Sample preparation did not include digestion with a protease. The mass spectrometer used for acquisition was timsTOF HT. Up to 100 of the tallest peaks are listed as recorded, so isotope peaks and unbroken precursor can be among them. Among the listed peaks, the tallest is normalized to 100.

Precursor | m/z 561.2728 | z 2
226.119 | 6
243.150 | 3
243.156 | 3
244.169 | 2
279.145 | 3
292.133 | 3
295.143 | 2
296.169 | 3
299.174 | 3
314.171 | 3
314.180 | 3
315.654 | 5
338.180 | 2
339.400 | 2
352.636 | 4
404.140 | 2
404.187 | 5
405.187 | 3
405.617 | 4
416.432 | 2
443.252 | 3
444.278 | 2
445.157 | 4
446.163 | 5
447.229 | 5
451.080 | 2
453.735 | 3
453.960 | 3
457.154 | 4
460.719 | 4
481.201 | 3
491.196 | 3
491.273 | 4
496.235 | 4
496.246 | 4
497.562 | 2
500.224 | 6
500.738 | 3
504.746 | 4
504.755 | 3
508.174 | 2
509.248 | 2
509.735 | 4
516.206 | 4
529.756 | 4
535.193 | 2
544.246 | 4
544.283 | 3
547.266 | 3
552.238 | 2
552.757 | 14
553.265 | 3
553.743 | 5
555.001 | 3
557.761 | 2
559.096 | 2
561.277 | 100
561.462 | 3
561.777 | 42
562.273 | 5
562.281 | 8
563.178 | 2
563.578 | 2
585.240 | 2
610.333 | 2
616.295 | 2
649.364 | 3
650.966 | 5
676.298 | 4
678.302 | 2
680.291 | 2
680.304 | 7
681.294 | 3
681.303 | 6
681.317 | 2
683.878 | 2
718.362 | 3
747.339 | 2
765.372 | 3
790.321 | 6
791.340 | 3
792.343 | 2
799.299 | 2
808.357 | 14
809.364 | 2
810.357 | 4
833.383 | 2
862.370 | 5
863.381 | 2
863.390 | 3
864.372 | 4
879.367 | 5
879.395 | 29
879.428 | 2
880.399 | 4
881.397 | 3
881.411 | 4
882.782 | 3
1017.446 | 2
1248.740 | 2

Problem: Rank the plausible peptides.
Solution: {"NKAQFEDRN": "99%"}

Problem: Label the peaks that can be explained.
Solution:
* 404.187 = y3
* 680.304 = y5
* 808.357 = y6
* 879.395 = y7
* 243.150 = b2
* 314.180 = b3
* 718.362 = b6
* 833.383 = b7
* 516.206 = y4-NH3
* 791.340 = y6-NH3
* 862.370 = y7-NH3
* 226.119 = b2-NH3
* 296.169 = b3-H2O
* 552.757 = precursor-NH3²⁺
* 681.303 = y5 M+1
* 792.343 = y6-NH3 M+1
* 809.364 = y6 M+1
* 863.381 = y7-NH3 M+1
* 880.399 = y7 M+1
* 881.397 = y7 M+2